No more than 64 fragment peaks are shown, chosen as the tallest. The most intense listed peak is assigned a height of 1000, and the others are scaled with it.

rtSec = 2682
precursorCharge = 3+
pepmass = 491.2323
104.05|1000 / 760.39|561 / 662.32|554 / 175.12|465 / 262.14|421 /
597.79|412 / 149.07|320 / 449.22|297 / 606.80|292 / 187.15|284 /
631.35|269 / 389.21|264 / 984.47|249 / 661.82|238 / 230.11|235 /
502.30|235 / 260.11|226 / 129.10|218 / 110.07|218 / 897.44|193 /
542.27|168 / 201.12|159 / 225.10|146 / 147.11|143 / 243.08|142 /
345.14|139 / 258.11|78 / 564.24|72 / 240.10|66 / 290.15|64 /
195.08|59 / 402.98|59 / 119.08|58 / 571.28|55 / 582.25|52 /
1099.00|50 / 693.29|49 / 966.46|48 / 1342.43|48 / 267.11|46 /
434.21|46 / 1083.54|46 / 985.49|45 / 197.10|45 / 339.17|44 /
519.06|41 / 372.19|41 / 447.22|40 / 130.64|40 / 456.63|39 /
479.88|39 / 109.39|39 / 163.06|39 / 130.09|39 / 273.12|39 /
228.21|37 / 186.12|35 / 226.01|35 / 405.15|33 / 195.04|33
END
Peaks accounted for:
- 104.05: Imm-M
- 760.39: y6
- 662.32: y11-NH3++
- 175.12: y1
- 597.79: y10-H2O++
- 449.22: y7++
- 606.80: y10++
- 631.35: y5
- 389.21: y3
- 984.47: y8
- 661.82: y11-H2O++
- 230.11: internal QE-CO
- 502.30: y4
- 260.11: b2
- 110.07: Imm-H
- 897.44: y7
- 542.27: y9++
- 225.10: internal SH
- 243.08: b2-NH3
- 258.11: internal QE
- 240.10: internal QE-H2O
- 290.15: y2
- 966.46: y8-H2O
- 267.11: internal HE
- 1083.54: y9
- 197.10: internal SH-CO
- 372.19: y3-NH3
- 273.12: y2-NH3
ID: MQEVSHEEIVDR
Match probability: 99%
Calculated mass: 1470.6773 Da
Precursor error: -1.5 ppm
Explained intensity: 70%
Backbone bonds with an ion: 10 of 11
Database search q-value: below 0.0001
Neutral mass: 1470.675 Da
Residues whose order the peaks leave open: M1-Q2

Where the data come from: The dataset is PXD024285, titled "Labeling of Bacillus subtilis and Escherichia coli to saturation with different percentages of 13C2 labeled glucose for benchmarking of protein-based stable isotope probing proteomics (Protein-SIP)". The study's record names Escherichia coli and Bacillus subtilis subsp. subtilis 6051-HGW. Benchmark for protein-based stable isotope probing: Escherichia coli and Bacillus subtilis pure cultures were grown to saturation labeling with glucose in which 0 to 10% was replaced by single-carbon labeled 13C2 glucose (eight levels, triplicate cultures). Proteomes were measured to test algorithms estimating 13C content of peptides. Sample conditions: strain: ATCC 6051; material: cells; medium: Bacillus minimal medium with glucose; treatment: glucose-2-13C labeling; dose: 0% 13C2 glucose (natural abundance). Protein cleavage by trypsin. Instrument used: Q Exactive Plus. Fragmentation used: HCD.